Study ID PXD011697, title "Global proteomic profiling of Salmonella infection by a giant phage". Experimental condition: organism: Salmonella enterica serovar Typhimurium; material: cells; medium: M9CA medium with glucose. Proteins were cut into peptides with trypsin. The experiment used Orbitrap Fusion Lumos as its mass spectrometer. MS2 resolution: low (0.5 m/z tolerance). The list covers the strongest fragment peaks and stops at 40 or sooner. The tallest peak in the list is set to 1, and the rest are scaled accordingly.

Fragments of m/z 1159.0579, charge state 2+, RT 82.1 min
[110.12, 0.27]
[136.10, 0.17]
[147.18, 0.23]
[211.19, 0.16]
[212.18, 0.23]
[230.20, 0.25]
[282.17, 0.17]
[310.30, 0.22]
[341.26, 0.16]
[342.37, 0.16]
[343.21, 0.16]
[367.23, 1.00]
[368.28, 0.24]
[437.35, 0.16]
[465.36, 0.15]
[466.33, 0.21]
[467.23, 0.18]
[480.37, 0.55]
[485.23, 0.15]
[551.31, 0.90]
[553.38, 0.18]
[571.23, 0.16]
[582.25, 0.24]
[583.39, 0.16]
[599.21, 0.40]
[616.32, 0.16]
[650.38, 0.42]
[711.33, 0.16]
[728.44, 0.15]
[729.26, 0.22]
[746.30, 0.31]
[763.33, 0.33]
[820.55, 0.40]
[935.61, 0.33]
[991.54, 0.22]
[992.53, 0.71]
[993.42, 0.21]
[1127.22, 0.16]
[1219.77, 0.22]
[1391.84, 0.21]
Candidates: {"NDGTNNFYTANLGN(+0.98)GIVAIGYK": "almost certain, 98%"}
Mods: deamidation on N14
Calculated mass: 2316.1022 Da
Precursor error: -0.4 ppm
Matched intensity: 71%
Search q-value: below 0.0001
Neutral mass: 2316.101 Da
Residues whose order the peaks leave open: N1-D2, G3-N6, T9-A10, G15-I16
Labelled peaks:
[110.12, 0.27] "?"
[136.10, 0.17] "imm Y"
[147.18, 0.23] "y1"
[211.19, 0.16] "?"
[212.18, 0.23] "b2-H2O"
[230.20, 0.25] "b2"
[282.17, 0.17] "?"
[310.30, 0.22] "y2"
[341.26, 0.16] "?"
[342.37, 0.16] "?"
[343.21, 0.16] "?"
[367.23, 1.00] "y3"
[368.28, 0.24] "y3 isotope"
[437.35, 0.16] "?"
[465.36, 0.15] "?"
[466.33, 0.21] "?"
[467.23, 0.18] "?"
[480.37, 0.55] "y4"
[485.23, 0.15] "b5-NH3"
[551.31, 0.90] "y5"
[553.38, 0.18] "y11 2+"
[571.23, 0.16] "?"
[582.25, 0.24] "?"
[583.39, 0.16] "?"
[599.21, 0.40] "b6-NH3"
[616.32, 0.16] "b6"
[650.38, 0.42] "y6"
[711.33, 0.16] "?"
[728.44, 0.15] "?"
[729.26, 0.22] "?"
[746.30, 0.31] "b7-NH3"
[763.33, 0.33] "b7"
[820.55, 0.40] "y8"
[935.61, 0.33] "y9"
[991.54, 0.22] "?"
[992.53, 0.71] "y10"
[993.42, 0.21] "y10 isotope"
[1127.22, 0.16] "?"
[1219.77, 0.22] "y12"
[1391.84, 0.21] "y14"